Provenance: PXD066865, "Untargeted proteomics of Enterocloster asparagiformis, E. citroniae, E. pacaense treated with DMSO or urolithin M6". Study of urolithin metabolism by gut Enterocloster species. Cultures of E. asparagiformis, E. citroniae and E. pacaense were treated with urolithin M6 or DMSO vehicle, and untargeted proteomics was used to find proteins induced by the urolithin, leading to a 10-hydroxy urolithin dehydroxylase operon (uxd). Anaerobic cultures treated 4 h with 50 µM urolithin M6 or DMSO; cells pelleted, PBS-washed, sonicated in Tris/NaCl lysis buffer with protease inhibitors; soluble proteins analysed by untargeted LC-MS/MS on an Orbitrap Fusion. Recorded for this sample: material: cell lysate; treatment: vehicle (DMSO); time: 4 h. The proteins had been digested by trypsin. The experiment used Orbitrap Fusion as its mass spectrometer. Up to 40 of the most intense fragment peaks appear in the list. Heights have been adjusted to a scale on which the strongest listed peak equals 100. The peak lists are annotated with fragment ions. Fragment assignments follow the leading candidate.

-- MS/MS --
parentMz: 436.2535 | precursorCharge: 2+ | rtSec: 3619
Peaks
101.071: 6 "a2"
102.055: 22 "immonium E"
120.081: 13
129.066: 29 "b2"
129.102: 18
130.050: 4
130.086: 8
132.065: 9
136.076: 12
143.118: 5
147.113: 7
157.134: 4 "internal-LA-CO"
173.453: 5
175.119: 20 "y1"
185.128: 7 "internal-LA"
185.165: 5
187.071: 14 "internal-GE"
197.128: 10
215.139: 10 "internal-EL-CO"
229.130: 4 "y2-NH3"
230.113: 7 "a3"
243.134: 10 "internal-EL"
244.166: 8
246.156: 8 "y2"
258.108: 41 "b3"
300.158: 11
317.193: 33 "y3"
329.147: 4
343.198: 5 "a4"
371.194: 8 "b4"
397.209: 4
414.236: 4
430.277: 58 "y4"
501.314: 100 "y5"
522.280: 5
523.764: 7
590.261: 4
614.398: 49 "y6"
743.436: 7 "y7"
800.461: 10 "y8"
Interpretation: AGELALAAR (99%)
Modifications: none
Theoretical neutral mass: 870.4923 Da
Precursor mass error: +0.2 ppm
Bond coverage: 8 of 8
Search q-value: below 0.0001
Measured neutral mass: 870.492 Da
Order not shown by the fragments: none